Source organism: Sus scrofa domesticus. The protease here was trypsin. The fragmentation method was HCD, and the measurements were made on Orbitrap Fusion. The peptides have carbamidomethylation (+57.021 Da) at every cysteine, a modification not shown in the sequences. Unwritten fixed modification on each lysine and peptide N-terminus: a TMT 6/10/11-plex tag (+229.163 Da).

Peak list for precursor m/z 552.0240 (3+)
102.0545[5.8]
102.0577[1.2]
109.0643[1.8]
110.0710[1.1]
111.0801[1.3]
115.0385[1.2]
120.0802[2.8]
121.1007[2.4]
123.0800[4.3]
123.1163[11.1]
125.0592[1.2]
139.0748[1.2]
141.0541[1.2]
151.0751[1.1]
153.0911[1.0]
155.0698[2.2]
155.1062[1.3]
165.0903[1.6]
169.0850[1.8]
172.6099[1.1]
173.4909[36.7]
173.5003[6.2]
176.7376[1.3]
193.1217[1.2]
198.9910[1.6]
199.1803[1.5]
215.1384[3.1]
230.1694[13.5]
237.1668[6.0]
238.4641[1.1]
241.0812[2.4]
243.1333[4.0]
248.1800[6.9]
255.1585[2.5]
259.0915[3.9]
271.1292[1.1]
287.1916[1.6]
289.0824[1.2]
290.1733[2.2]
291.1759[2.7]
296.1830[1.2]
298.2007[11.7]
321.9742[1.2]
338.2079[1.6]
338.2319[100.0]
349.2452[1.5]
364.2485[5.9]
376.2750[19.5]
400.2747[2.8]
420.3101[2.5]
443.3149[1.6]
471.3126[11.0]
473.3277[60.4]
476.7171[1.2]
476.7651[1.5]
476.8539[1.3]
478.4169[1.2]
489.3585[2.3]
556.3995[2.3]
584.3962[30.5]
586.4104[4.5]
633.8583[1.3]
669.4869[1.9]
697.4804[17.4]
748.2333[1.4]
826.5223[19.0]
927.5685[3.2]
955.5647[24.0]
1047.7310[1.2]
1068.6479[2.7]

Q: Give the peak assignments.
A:
376.28,y1 +K
473.33,y2 +P
237.17,y2²⁺
586.41,y3 +L
287.19,b1 +G
400.27,b2 +L
471.31,b3 +A
584.40,b4 +L
697.48,b5 +L
826.52,b6 +E
955.56,b7 +E
1068.65,b8 +L
443.31,a3
556.40,a4
669.49,a5
927.57,a7
215.14,int(LE-CO)
241.08,int(EE-H2O)
243.13,int(LE)
259.09,int(EE)
102.05,Imm-E
230.17,tag ion

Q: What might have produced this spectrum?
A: GLALLEELLPK, secure, 99%

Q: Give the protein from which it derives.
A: Mitochondrial fission 1 protein (FIS1, A0A8D0TVU7), residues 92 to 102 (shared; other genes: 1).

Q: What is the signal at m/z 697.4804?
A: mz=697.4804; ion=b5; description=the first 5 residues (GLALL), charge 1+